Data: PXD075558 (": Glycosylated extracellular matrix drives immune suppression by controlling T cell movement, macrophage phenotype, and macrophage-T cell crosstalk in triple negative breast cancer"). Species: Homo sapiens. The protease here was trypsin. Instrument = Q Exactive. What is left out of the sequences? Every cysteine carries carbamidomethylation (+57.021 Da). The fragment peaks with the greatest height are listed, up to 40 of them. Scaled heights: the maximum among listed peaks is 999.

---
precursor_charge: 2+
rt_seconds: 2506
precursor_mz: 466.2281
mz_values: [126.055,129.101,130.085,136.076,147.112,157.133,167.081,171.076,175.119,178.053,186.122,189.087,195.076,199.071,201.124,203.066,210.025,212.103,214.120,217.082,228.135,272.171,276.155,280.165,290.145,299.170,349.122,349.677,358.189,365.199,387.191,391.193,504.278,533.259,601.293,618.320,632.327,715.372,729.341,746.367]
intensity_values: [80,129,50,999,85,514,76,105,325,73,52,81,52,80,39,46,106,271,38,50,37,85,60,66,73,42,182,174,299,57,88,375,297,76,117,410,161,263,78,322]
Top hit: ESPNITDR - 0.99
Modifications: none | Formula: C37H62N12O16 | Mass error: +1.0 ppm | Cleavages seen: 6 of 7 | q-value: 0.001 | Measured neutral mass: 930.442 Da
Interpreted peaks: 175.12 [y1] | 189.09 [a2] | 199.07 [b2-H2O] | 217.08 [b2] | 290.15 [y2] | 349.68 [y6-NH3 2+] | 358.19 [y6 2+] | 391.19 [y3] | 504.28 [y4] | 601.29 [y5-NH3] | 618.32 [y5] | 715.37 [y6]